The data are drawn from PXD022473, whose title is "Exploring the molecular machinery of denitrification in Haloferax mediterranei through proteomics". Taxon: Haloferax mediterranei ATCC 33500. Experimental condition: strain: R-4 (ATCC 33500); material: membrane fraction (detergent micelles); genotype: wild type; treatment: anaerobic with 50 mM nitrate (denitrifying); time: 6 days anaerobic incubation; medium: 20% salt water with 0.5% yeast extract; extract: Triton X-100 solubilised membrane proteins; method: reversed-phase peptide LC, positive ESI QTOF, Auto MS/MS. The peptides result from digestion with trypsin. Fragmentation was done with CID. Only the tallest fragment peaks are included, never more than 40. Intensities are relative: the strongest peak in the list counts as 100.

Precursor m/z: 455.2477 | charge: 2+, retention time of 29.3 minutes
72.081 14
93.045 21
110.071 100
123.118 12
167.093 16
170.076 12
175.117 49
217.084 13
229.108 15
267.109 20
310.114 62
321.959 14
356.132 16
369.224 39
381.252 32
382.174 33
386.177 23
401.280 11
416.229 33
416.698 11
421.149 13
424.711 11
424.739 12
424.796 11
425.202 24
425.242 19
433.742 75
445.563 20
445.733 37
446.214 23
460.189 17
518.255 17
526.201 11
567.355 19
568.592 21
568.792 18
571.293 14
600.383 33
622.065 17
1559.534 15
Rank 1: [Carbamyl]-EHGAALIR
Certainty: 75%
Alternatives: nothing close
Precursor neutral mass: 908.481 Da
Identified fragments:
y1	175.117
y6	600.383
y7++	369.224
b2	310.114
imm. H	110.071